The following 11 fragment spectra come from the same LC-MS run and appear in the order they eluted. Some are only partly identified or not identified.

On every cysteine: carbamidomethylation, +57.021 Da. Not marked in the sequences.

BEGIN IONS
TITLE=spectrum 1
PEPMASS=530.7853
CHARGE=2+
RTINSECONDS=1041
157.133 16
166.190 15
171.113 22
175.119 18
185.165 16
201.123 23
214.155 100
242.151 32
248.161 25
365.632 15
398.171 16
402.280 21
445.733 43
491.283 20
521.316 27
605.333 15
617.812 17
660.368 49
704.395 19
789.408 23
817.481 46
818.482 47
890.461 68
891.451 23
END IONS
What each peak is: {"402.280": "y3", "660.368": "y5", "789.408": "y6", "890.461": "y7", "445.733": "y7(2+)", "171.113": "b2"}
Sequences that fit:
#1 GITEEEVRK (0.99)
Elemental formula: C44H77N13O17; Protein match: Carbamoyl phosphate synthase large chain, N-terminal section (carB1, O67869); Taxon: Aquifex aeolicus; Stretches of unproven order: G1-I2, V7-K9

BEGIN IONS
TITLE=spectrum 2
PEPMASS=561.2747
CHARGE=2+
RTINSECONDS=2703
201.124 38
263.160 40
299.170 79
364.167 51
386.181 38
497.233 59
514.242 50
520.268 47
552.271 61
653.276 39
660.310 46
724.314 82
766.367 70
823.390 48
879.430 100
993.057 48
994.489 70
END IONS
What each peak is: {"364.167": "y3", "653.276": "y6", "724.314": "y7", "823.390": "y8", "299.170": "b3", "552.271": "precursor-H2O(2+)"}
Sequences that fit:
#1 QAVVAAAM(ox)GCK (0.90)
Elemental formula: C45H80N14O15S2; Protein match: Thioredoxin reductase (trxB, O66790); Taxon: Aquifex aeolicus; Stretches of unproven order: Q1-V3, A6-M8, G9-K11

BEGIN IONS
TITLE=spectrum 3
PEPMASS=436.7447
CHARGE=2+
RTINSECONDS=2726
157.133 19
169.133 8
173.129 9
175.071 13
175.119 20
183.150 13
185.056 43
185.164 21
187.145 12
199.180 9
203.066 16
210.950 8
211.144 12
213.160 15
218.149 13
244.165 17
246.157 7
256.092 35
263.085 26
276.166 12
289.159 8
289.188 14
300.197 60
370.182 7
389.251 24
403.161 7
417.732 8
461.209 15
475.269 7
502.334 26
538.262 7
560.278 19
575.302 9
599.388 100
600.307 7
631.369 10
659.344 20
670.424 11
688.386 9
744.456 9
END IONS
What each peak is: {"175.119": "y1", "276.166": "y2", "389.251": "y3", "502.334": "y4", "599.388": "y5", "300.197": "y5(2+)", "670.424": "y6", "203.066": "b2", "185.056": "b2-H2O", "256.092": "b3-H2O", "175.071": "a2", "183.150": "PL-CO internal", "211.144": "PL internal"}
Sequences that fit:
#1 DSAPLITR (0.99)
Elemental formula: C37H65N11O13; Protein match: 3-deoxy-D-manno-octulosonate 8-phosphate phosphatase (aq_2171, O67920); Taxon: Aquifex aeolicus; Stretches of unproven order: D1-S2

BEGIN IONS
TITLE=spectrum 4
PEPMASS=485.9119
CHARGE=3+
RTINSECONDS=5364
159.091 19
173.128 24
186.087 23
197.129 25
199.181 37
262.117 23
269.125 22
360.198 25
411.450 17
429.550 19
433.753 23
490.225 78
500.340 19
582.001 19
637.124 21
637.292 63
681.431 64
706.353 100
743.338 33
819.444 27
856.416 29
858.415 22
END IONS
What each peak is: {"490.225": "y5", "637.292": "y6", "706.353": "b6", "819.444": "b7"}
Sequences that fit:
#1 TRLDYGIFDGGNK (0.90)
Elemental formula: C64H98N18O21; Protein match: CRISPR type III-associated protein domain-containing protein (aq_380, O66701); Taxon: Aquifex aeolicus; Stretches of unproven order: T1-G6, D9-K13

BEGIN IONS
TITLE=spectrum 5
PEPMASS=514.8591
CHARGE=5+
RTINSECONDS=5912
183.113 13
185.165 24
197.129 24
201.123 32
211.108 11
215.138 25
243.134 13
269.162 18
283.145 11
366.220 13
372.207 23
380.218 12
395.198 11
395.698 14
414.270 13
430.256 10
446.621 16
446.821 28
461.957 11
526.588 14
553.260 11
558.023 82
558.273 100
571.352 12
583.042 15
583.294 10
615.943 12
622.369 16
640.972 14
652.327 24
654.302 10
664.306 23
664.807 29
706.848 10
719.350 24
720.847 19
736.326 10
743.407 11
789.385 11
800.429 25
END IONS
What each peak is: {"553.260": "y4", "652.327": "y5", "789.385": "y6", "395.198": "y6(2+)", "654.302": "y11(2+)", "446.621": "y19(5+)", "243.134": "b2", "215.138": "a2", "446.821": "y19(5+) M+1"}
Sequences that fit:
#1 ELVPIRPSAHYCMGGIHVENYK (0.60)

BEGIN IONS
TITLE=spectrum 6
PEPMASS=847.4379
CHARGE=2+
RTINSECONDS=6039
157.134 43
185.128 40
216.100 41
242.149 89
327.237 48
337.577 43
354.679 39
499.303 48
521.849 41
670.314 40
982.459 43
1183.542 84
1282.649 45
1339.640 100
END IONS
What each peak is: {"1183.542": "y9", "1282.649": "y10", "1339.640": "y11", "670.314": "y11(2+)", "185.128": "b2", "242.149": "b3", "157.134": "a2"}
Sequences that fit:
#1 AIGIGVSNYHYCLVK (0.90)
Elemental formula: C77H120N20O21S; Protein match: Ribonucleoside-diphosphate reductase subunit alpha (nrdA, O66503); Taxon: Aquifex aeolicus; Stretches of unproven order: A1-I2, S7-K15

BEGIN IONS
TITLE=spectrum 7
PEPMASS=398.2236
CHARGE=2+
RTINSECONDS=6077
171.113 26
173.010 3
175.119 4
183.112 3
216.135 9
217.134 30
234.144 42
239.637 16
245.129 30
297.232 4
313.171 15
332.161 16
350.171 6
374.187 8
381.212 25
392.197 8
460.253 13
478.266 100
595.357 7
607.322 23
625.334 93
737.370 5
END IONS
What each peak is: {"234.144": "y2", "381.212": "y3", "478.266": "y4", "239.637": "y4(2+)", "625.334": "y5", "313.171": "y5(2+)", "171.113": "b2", "216.135": "y2-H2O", "460.253": "y4-H2O", "607.322": "y5-H2O", "217.134": "FP-CO internal", "245.129": "FP internal", "332.161": "PFS internal", "392.197": "FPF internal"}
Sequences that fit:
#1 GIFPFSK (0.99)
Elemental formula: C40H58N8O9; Protein match: DNA-directed RNA polymerase subunit beta' (rpoC, O67763); Taxon: Aquifex aeolicus; Stretches of unproven order: G1-I2, S6-K7

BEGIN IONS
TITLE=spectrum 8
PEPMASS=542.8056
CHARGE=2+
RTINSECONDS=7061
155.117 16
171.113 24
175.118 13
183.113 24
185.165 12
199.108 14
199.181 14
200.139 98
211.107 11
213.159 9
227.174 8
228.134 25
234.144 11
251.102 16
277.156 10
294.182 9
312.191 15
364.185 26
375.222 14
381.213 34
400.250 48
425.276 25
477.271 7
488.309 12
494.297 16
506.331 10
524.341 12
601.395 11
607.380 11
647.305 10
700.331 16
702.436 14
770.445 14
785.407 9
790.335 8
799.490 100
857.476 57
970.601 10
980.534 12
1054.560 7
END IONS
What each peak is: {"234.144": "y2", "381.213": "y3", "494.297": "y4", "607.380": "y5", "770.445": "y6", "857.476": "y7", "228.134": "b2", "364.185": "y3-NH3", "477.271": "y4-NH3", "211.107": "b2-NH3", "200.139": "a2"}
Sequences that fit:
#1 NLSYLIFSK (0.99)
Elemental formula: C52H81N11O14; Protein match: Chromosome partition protein Smc (smc, O66878); Taxon: Aquifex aeolicus; Stretches of unproven order: N1-L2, S8-K9
Likely co-fragmented peptide: LGIPTILVEK, charge 2, m/z 541.84; its peaks: b2 171.113, y3 375.222, y4 488.309, y5 601.395, y6 702.436, y7 799.490

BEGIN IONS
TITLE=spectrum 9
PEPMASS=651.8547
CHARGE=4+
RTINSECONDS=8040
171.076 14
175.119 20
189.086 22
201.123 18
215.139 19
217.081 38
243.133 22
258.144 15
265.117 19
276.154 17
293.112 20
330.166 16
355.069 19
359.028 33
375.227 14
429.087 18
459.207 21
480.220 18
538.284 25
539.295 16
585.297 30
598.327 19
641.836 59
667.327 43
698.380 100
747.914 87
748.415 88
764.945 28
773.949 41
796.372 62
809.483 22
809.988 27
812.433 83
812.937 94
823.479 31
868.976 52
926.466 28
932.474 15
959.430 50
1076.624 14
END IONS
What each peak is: {"276.154": "y2", "375.227": "y3", "538.284": "y4", "667.327": "y5", "796.372": "y6", "959.430": "y7", "480.220": "y7(2+)", "932.474": "y17(2+)", "773.949": "b16(2+)", "823.479": "b17(2+)", "258.144": "y2-H2O", "764.945": "b16-H2O(2+)"}
Sequences that fit:
#1 VKELTGIALVLHGASGVYEEYVEK (0.90)
Elemental formula: C119H190N28O37; Protein match: Fructose-1,6-bisphosphate aldolase class II (fba, O67396); Taxon: Aquifex aeolicus; Stretches of unproven order: V1-I7, A8-G16, E23-K24

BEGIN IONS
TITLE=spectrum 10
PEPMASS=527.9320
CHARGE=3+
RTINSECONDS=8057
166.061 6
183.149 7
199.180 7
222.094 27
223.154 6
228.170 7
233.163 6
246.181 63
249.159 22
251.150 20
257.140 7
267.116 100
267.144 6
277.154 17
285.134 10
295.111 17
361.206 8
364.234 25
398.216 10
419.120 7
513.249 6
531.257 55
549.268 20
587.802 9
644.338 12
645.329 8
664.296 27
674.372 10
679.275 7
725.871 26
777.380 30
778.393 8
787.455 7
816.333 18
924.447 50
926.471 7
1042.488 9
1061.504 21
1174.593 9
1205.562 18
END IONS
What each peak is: {"246.181": "y2", "361.206": "y3", "549.268": "y5", "664.296": "y6", "777.380": "y7", "924.447": "y8", "1061.504": "y9", "531.257": "y9(2+)", "1174.593": "y10", "587.802": "y10(2+)", "644.338": "y11(2+)", "725.871": "y12(2+)", "295.111": "b2", "228.170": "y2-H2O", "267.116": "a2", "223.154": "LH-CO internal", "249.159": "YL-CO internal", "251.150": "LH internal", "257.140": "HF-CO internal", "277.154": "YL internal", "285.134": "HF internal", "364.234": "LLH internal", "398.216": "LHF internal", "419.120": "DGMD internal"}
Sequences that fit:
#1 MYLLHFLDGMDVK (0.99)
Elemental formula: C73H112N16O19S2; Protein match: Uncharacterized protein aq_271 (aq_271, O66628); Taxon: Aquifex aeolicus; Stretches of unproven order: G9-M10, V12-K13

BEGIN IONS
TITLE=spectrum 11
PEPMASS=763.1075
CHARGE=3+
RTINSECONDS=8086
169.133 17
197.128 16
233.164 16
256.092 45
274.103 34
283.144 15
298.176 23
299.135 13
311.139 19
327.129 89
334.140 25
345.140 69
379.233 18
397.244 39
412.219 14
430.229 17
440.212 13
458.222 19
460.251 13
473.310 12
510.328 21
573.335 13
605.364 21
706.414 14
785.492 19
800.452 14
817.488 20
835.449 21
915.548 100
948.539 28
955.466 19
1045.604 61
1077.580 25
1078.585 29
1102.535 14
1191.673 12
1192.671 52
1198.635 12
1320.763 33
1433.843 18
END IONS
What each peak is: {"473.310": "y4", "948.539": "y8", "1045.604": "y9", "1192.671": "y10", "1320.763": "y11", "1433.843": "y12", "817.488": "y14(2+)", "915.548": "y16(2+)", "274.103": "b3", "345.140": "b4", "458.222": "b5", "256.092": "b3-H2O", "327.129": "b4-H2O", "440.212": "b5-H2O", "430.229": "a5", "169.133": "PV-CO internal", "197.128": "PV internal", "298.176": "PVT internal", "397.244": "PVTV internal", "510.328": "PVTVI internal"}
Sequences that fit:
#1 DGTAIPVTVIKFPVNYVVQVK (0.99)
Elemental formula: C108H175N25O29; Protein match: Large ribosomal subunit protein uL3 (rplC, O66431); Taxon: Aquifex aeolicus; Stretches of unproven order: D1-T3, P6-V7, T8-V9, V14-V17, V18-K21
Likely co-fragmented peptide: EGFIEIETPFLTK, charge 2, m/z 762.40; its peaks: b3 334.140, y5 605.364, y6 706.414, y9 1077.580

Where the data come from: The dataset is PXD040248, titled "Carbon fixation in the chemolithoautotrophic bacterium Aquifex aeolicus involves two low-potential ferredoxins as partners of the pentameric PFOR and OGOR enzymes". The sample originates from Aquifex aeolicus. Conditions of this sample: strain: VF5; material: cells; medium: SME mineral medium with H2/CO2 and thiosulfate; time: late exponential phase; extract: soluble fraction. The protease used was trypsin. The fragmentation method was HCD, and the measurements were made on Q Exactive.